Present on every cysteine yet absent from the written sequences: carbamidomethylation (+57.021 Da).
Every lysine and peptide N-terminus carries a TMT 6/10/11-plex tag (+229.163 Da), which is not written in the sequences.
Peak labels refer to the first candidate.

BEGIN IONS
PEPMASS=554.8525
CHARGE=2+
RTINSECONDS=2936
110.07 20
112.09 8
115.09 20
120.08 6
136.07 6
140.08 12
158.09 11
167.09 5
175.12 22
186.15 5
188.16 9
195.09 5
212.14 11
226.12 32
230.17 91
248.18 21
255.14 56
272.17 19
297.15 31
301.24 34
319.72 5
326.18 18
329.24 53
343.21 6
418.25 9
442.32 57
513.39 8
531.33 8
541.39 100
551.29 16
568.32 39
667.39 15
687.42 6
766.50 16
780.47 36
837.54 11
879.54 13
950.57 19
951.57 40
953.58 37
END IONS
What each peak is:
  541.39 b3
  230.17 whole tag
  442.32 b2
  255.14 y2-NH3
  329.24 b1
  568.32 y5
  780.47 y7
  301.24 a1
  226.12 internal PQ
  297.15 internal PQA
  175.12 y1
  272.17 y2
  326.18 y3-NH3
  766.50 b5
  551.29 y5-NH3
  667.39 y6
  837.54 b6
  158.09 y1-NH3
  513.39 a3
  112.09 imm(R-NH3)
  343.21 y3
Top hit: VLVPQAPR
Reliability: 0.99
Matched intensity: 73% | Backbone bonds with an ion: 6 of 7 | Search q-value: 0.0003 | Source protein: Alpha-1,6-mannosyl-glycoprotein 2-beta-N-acetylglucosaminyltransferase (Mgat2, Q921V5) | Precursor neutral mass: 1107.690 Da

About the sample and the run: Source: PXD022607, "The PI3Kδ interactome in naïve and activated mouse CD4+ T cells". The sample was obtained from Mus musculus. Conditions of this sample: material: CD4+ T cell blasts; extract: streptavidin affinity purification; mixed: p110δ-AviTag vs control pull-down, unstimulated vs TCR-stimulated. Proteolysis: trypsin. Acquisition details: instrument Q Exactive Plus, fragmentation HCD.